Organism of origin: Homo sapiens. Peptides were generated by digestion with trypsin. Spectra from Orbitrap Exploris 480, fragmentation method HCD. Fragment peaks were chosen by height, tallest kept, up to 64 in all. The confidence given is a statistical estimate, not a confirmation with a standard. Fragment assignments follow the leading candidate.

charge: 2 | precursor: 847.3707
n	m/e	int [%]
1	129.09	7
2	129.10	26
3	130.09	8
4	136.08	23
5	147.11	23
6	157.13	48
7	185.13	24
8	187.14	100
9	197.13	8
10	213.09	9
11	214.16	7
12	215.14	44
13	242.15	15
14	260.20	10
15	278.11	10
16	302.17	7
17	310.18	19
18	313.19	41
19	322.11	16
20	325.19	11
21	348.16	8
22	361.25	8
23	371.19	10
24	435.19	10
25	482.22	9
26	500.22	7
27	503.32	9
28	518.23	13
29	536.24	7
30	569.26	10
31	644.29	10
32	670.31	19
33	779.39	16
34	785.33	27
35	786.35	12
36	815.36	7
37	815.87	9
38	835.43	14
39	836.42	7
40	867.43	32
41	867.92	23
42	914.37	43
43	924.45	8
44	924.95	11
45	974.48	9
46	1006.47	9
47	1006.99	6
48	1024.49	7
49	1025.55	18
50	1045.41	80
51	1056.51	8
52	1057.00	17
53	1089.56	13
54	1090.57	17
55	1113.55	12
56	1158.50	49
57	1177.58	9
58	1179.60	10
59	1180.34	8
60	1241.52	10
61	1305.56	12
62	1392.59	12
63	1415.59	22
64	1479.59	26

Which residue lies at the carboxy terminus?
K, that is, lysine.

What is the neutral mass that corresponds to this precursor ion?
Neutral mass: 1692.727 Da; formula: (m/z − 1.00728) × 2.

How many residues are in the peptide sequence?
15 residues in total.

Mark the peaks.
147.11 y1, 310.18 y2, 482.22 y4, 569.26 y5, 670.31 y6, 785.33 y7, 914.37 y8, 1045.41 y9, 1158.50 y10, 1479.59 y13, 215.14 b2, 302.17 b3, 536.24 b5, 129.10 y1-H2O, 130.09 y1-NH3, 1415.59 y13-CH4SO, 197.13 b2-H2O, 371.19 b4-H2O, 518.23 b5-H2O, 187.14 a2, 815.36 precursor-CH4SO++, 322.11 int. SSM(ox), 435.19 int. LSSM(ox), 136.08 imm(Y), 815.87 precursor-CH4SO++ iso1

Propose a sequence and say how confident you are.
TLSSM(ox)IMEDTSGDYK
Assignment confidence: 99%
Probably co-isolated: AIQLTYNPDESSKPNM(ox)IDAATLK/3 at m/z 846.09, with 185.13 b2, 260.20 y2, 313.19 b3, 361.25 y3, 503.32 y5, 1089.56 y10